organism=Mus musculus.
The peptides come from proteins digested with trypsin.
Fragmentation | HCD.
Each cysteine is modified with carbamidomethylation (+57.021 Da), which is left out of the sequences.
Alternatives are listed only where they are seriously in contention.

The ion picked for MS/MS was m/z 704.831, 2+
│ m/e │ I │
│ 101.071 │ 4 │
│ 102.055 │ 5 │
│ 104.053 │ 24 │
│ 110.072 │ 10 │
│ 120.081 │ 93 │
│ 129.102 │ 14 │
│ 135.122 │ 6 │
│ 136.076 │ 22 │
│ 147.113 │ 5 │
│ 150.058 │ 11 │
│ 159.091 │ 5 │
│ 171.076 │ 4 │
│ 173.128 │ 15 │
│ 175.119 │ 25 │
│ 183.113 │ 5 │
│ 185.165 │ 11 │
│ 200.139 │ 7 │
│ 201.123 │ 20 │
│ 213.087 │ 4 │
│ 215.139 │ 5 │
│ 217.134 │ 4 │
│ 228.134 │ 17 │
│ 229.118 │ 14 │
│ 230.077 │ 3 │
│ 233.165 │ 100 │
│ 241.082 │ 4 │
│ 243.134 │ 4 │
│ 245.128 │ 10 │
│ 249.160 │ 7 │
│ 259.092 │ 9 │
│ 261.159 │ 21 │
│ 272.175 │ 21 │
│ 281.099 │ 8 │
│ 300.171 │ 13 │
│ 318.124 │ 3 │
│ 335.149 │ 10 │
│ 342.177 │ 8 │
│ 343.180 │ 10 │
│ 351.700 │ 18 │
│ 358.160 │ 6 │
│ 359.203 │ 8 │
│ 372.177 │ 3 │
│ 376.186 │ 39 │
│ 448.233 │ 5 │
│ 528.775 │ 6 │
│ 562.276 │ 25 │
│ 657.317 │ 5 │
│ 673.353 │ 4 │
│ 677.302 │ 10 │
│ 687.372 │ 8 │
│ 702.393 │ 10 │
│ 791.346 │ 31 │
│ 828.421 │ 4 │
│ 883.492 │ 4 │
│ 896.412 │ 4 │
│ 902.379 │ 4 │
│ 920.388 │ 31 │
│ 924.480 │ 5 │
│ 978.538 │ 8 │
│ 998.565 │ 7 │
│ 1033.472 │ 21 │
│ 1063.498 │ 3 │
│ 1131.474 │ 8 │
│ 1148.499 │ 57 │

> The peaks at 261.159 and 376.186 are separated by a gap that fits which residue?
The gap amounts to 115.027; the matching residue is aspartate (D) at residue mass 115.027.

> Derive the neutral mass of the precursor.
The calculation (m/z − 1.00728) × 2 returns 1407.647 Da.

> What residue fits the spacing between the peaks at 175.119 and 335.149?
It works out to 160.030, which fits cysteine (C) with carbamidomethylation (residue mass 160.031).

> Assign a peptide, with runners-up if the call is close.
{"FIDLENDNLCR": 0.99}

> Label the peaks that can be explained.
| m/z | ion |
|---|---|
| 102.055 | immonium E |
| 120.081 | immonium F |
| 175.119 | y1 |
| 200.139 | int(NL-28) |
| 201.123 | int(ID-28) |
| 215.139 | int(LE-28) |
| 228.134 | int(NL) |
| 229.118 | int(ID) |
| 230.077 | int(ND) |
| 233.165 | a2 |
| 243.134 | int(LE) |
| 261.159 | b2 |
| 318.124 | y2-17 |
| 335.149 | y2 |
| 358.160 | int(DLE) |
| 376.186 | b3 |
| 448.233 | y3 |
| 562.276 | y4 |
| 677.302 | y5 |
| 791.346 | y6 |
| 902.379 | y7-18 |
| 920.388 | y7 |
| 1033.472 | y8 |
| 1131.474 | y9-17 |
| 1148.499 | y9 |

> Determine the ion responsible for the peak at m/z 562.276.
The ion observed at m/z 562.276 is y4. It represents the last 4 residues (NLCR), charge 1+.

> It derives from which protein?
Procollagen C-endopeptidase enhancer 2 (Pcolce2, Q8R4W6), residues 76 to 86.

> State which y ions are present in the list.
y1, y2, y3, y4, y5, y6, y7, y8 and y9.